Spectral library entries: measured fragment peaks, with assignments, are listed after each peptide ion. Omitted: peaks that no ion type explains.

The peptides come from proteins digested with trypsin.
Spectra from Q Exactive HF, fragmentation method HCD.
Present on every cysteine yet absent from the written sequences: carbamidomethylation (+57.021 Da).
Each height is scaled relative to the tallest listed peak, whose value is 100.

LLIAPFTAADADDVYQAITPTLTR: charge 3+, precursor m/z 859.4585
101.071 13 imm. Q
120.080 14 imm. F
136.075 100 imm. Y
175.118 18 y1
185.127 8 internal IA
199.179 28 a2
215.138 7 internal IT
217.133 8 internal PF-CO
227.174 60 b2
245.128 7 internal PF
276.166 6 y2
292.127 25 internal YQ
294.178 8 y5++
298.211 13 internal LIA
328.162 7 internal PFT-H2O
340.258 25 b3
346.175 10 internal PFT
363.163 7 internal YQA
411.295 13 b4
417.124 5 internal DADD
488.249 7 internal PFTAA
491.784 6 y9-H2O++
587.349 58 y5
603.273 9 internal PFTAAD
688.395 61 y6
801.478 57 y7
872.516 59 y8
983.557 8 y9-NH3
1000.573 31 y9
1163.637 17 y10
1314.656 11 b13
Certainty: confident

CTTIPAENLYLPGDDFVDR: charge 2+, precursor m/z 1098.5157
120.080 5 imm. F
133.043 10 a1
136.075 10 imm. Y
141.102 4 internal PA-CO
169.096 10 internal PA
175.118 31 y1
234.089 7 a2
244.073 14 b2-H2O
262.084 35 b2
298.138 10 internal PAE
345.121 100 b3-H2O
363.132 32 b3
412.180 12 internal PAEN
458.206 19 b4-H2O
525.265 13 internal PAENL
536.280 17 y4
651.305 17 y5
688.327 6 internal PAENLY
920.407 77 y8
1033.489 25 y9
1196.555 22 y10
1309.648 6 y11
1423.676 10 y12
1720.812 59 y15
Certainty: confident